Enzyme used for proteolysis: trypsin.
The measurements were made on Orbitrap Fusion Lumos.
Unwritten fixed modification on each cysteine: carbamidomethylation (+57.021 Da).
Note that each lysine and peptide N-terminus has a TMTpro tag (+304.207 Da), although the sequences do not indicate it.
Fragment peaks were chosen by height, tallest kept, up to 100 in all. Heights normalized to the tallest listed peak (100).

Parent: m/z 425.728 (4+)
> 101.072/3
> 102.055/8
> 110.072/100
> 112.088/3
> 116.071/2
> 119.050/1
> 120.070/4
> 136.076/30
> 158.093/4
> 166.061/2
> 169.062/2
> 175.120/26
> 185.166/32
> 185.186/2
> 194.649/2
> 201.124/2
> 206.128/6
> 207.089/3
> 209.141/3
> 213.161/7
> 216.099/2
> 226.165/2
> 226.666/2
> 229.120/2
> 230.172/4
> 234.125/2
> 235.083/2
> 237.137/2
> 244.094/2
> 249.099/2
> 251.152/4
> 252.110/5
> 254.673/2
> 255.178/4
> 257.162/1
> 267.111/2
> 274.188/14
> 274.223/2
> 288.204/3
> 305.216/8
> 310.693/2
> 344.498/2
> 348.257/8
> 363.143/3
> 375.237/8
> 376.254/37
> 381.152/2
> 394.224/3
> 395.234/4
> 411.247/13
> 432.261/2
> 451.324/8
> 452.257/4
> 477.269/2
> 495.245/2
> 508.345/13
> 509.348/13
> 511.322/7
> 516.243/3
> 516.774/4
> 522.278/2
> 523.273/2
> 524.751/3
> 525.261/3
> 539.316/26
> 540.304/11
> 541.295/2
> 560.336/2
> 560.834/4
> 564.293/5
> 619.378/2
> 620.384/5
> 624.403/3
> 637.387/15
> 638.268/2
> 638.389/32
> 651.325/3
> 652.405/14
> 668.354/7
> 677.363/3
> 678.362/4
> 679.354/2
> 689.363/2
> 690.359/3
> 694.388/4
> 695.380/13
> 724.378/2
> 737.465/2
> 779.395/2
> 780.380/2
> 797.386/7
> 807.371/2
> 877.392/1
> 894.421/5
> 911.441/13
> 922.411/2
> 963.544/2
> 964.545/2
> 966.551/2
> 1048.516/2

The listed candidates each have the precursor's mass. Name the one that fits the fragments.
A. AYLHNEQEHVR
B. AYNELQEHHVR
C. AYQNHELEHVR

Answer: A, AYLHNEQEHVR. Series b and y, matched ions: 14 for A, 6 for B and 6 for C.

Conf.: 99%
Explained peaks: 101.072 = immonium Q, 102.055 = immonium E, 110.072 = immonium H, 112.088 = immonium R-NH3, 136.076 = immonium Y, 158.093 = y1-NH3, 175.120 = y1, 206.128 = y3^2, 209.141 = internal HV-CO, 216.099 = internal NE-CO, 237.137 = internal HV, 244.094 = internal NE, 249.099 = internal EH-H2O, 251.152 = internal LH, 252.110 = internal HN, 257.162 = y2-NH3, 267.111 = internal EH, 274.188 = y2, 305.216 = cleaved tag, 348.257 = a1, 363.143 = internal HNE-H2O, 376.254 = b1, 381.152 = internal HNE, 394.224 = y3-NH3, 395.234 = b4^2, 411.247 = y3, 452.257 = b5^2, 511.322 = a2, 516.243 = y8-NH3^2, 516.774 = b6^2, 522.278 = y4-H2O, 524.751 = y8^2, 539.316 = b2, 624.403 = a3, 651.325 = y5-NH3, 652.405 = b3, 668.354 = y5, 797.386 = y6, 911.441 = y7